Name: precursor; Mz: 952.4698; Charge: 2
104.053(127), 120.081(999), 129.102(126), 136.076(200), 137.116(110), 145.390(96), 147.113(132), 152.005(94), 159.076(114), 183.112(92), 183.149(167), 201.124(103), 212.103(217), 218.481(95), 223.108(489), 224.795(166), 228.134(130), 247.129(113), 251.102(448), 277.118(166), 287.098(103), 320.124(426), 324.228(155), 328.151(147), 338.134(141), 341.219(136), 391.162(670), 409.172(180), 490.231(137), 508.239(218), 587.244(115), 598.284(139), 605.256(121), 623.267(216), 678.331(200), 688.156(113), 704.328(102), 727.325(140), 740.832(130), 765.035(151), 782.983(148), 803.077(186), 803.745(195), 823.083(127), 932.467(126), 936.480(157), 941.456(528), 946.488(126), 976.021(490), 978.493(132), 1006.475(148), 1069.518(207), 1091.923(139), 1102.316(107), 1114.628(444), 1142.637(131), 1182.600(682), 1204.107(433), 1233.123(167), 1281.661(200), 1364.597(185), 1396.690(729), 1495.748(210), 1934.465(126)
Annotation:
1396.69  y12
1182.60  y10
391.16  b4-H2O
941.46  y8
223.11  a2
251.10  b2
320.12  b3-H2O
508.24  b5
623.27  b6
1069.52  y9
1281.66  y11
136.08  immonium Y
409.17  b4
338.13  b3
727.33  y6
598.28  y5
490.23  b5-H2O
341.22  internal VLQ
605.26  b6-H2O
159.08  internal SA
247.13  y2
704.33  b7-H2O
Plausible peptides:
- SYSAVDVLQTLEHVDLD: 99%
Mods: none; Chemical formula: C83H130N20O31; Calculated monoisotopic mass: 1902.9211 Da; Error: +2.1 ppm; Bonds covered: 11 of 16; Protein's organism: Homo sapiens; Residues whose order the peaks leave open: S1-Y2, T10-L11, H13-D15, L16-D17

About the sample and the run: The biological material was derived from Homo sapiens. Recorded for this sample: material: cells; strain: 143B.TK- and its rho0 derivative (mixed); method: SILAC labelling, Q Exactive; silac mix: rho0 cells versus parental 143B.TK- cells. Fragmentation: HCD.